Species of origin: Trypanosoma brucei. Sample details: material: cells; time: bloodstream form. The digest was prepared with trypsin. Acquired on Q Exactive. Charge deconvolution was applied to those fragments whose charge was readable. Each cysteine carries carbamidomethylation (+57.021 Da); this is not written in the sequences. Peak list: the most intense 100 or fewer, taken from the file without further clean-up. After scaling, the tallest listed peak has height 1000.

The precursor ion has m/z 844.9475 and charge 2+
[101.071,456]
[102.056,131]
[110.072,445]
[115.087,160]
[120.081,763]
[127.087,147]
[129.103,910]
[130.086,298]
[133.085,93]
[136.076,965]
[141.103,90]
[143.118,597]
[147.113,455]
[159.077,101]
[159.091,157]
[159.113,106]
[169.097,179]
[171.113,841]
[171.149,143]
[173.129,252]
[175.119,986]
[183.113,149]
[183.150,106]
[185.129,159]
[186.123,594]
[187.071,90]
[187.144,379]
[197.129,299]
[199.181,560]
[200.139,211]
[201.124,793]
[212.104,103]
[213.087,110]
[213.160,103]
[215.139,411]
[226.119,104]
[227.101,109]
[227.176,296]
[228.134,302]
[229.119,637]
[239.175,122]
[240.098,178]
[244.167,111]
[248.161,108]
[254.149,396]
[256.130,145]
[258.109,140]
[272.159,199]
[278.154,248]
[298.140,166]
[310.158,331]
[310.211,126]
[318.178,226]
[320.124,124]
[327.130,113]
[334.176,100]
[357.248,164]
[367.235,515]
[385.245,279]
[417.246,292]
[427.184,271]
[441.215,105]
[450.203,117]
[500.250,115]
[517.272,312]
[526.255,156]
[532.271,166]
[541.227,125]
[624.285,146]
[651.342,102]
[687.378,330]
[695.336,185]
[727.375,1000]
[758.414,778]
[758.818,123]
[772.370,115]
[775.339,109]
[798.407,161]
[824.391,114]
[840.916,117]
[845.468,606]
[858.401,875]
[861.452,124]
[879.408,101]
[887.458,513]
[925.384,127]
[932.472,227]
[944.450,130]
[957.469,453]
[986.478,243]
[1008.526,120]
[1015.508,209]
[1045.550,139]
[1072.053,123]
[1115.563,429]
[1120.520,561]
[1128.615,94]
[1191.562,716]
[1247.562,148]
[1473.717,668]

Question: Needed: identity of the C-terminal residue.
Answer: K = lysine.

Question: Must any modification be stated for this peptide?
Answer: The answer is no.

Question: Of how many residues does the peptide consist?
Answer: Peptide length = 15 residues.

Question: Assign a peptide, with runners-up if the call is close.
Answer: IGITIAYVYYDVGNK
Chance of being right: 95%

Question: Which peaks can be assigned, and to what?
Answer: 129.103 y1-H2O, 130.086 y1-NH3, 136.076 immonium Y, 143.118 a2, 147.113 y1, 171.113 b2, 254.149 internal GIT-H2O, 272.159 internal GIT, 318.178 y3, 334.176 internal AYV, 357.248 a4, 367.235 b4-H2O, 385.245 b4, 417.246 y4, 532.271 y5, 541.227 internal VYYD, 695.336 y6, 858.401 y7, 957.469 y8, 1191.562 y10

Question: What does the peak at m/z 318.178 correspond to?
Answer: Ion y3 is the peak at m/z 318.178: the last 3 residues (GNK), charge 1+.

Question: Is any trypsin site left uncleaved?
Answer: Missed cleavages: none.

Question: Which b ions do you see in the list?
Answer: b2 and b4.